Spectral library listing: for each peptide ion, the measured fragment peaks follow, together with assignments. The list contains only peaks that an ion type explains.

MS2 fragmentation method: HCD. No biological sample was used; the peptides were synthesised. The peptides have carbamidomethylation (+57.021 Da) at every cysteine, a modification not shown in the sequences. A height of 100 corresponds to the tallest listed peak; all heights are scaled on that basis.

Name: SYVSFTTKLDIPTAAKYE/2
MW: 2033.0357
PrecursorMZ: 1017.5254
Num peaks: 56
200.139 8 int(AK)
223.107 6 a2
251.104 13 b2
271.174 3 int(AAK)
311.123 8 y2
341.181 4 int(PTAA)
350.170 9 b3
419.194 3 b4-H2O
437.207 3 b4
439.218 27 y3
469.278 26 int(PTAAK)
510.257 18 y4
566.263 7 b5-H2O
581.292 9 y5
584.281 3 b5
632.337 3 int(PTAAKY)
667.315 5 b6-H2O
682.342 3 y6
685.316 6 b6
753.896 7 b14-H2O²⁺
762.912 4 b14²⁺
768.343 3 b7-H2O
779.393 89 y7
786.373 5 b7
789.913 5 b15-NH3²⁺
798.419 9 b15²⁺
798.920 12 b15²⁺+i
842.945 18 y15²⁺
853.458 3 b16-H2O²⁺
862.464 11 b16²⁺
862.960 12 b16²⁺+i
892.478 55 y8
914.462 7 b8
934.993 11 b17-H2O²⁺
944.002 71 b17²⁺
944.500 100 b17²⁺+i
989.489 7 y9-H2O
1007.511 14 y9
1008.515 59 precursor-H2O²⁺
1027.541 16 b9
1120.587 15 y10
1142.572 42 b10
1227.659 3 a11
1237.627 3 b11-H2O
1248.688 9 y11
1255.658 74 b11
1349.732 5 y12
1350.735 6 y12+i
1450.775 7 y13
1451.779 9 y13+i
1453.750 4 b13
1524.800 8 b14
1595.825 19 b15
1597.860 6 y14
1684.895 4 y15
1723.915 4 b16
Confidence: 0.99

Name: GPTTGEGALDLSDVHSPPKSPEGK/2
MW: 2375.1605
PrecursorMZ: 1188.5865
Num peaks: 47
204.134 4 y2
430.229 31 y4
499.250 3 y5-H2O
517.262 24 y5
525.234 6 b6-H2O
543.239 6 b6
600.265 4 b7
653.289 7 b8-H2O
671.298 6 b8
742.407 8 y7
766.374 4 b9-H2O
784.382 7 b9
821.446 4 y8-H2O
839.462 96 y8
881.409 4 b10-H2O
899.406 24 b10
917.462 12 y18²⁺
926.493 28 y9
973.967 4 b20²⁺
981.991 4 y19²⁺
994.480 3 b11-H2O
1010.501 10 y20²⁺
1061.021 10 y21²⁺
1063.555 17 y10
1078.522 3 b22-NH3²⁺
1087.029 11 b22²⁺
1087.523 26 b22²⁺+i
1099.523 4 b12
1102.536 4 y22-H2O²⁺
1111.552 5 y22²⁺
1112.052 12 y22²⁺+i
1115.527 9 b23²⁺
1162.619 31 y11
1179.593 100 precursor-H2O²⁺
1214.548 23 b13
1277.635 6 y12
1313.607 4 b14
1364.681 10 y13
1450.679 18 b15
1477.765 24 y14
1519.706 6 b16-H2O
1537.718 49 b16
1592.813 12 y15
1705.860 7 y16
1833.909 6 y18
1842.896 3 b19-NH3
1859.927 8 b19
Confidence: 0.99